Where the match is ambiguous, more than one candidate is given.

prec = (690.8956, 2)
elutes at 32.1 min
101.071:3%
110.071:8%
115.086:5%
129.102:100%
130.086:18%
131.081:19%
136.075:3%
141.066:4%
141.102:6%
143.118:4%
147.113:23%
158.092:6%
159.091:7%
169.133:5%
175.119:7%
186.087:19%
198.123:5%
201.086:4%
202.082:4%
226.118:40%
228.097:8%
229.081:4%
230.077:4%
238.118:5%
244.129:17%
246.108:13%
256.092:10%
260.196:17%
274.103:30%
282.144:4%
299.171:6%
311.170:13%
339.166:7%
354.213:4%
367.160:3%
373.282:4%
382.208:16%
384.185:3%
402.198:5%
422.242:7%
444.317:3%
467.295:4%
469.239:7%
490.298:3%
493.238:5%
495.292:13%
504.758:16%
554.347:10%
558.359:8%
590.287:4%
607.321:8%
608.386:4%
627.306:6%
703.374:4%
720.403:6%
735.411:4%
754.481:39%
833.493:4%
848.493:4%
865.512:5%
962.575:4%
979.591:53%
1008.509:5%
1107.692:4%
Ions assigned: 129.10: y1-H2O; 979.59: y9; 226.12: int. PQ; 754.48: y7; 274.10: b2; 147.11: y1; 186.09: int. NA; 131.08: a1; 130.09: y1-NH3; 260.20: y2; 244.13: int. DK; 504.76: b9^2; 382.21: int. PVNA; 495.29: int. PVNAL; 311.17: int. PVN; 246.11: a2; 554.35: y10^2; 256.09: b2-H2O; 558.36: y5; 607.32: int. PQPVNA; 469.24: b8^2; 422.24: int. PQPV; 299.17: int. NAL; 158.09: int. NA-CO; 627.31: b5; 402.20: b3; 1008.51: b9; 865.51: y8-NH3; 198.12: int. PQ-CO; 354.21: int. KPQ; 1107.69: y10; 373.28: y3; 490.30: y9^2; 444.32: y4; 101.07: immonium Q; 384.19: b3-H2O
Peptide call: [Carbamidomethyl]-TDKPQPVNALLK (prob. 0.70); something unlisted (prob. 0.30)
Measured neutral mass: 1379.777 Da

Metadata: Sample source (organism): Escherichia coli. The digestion used trypsin. Instrument and fragmentation method: Q Exactive, HCD.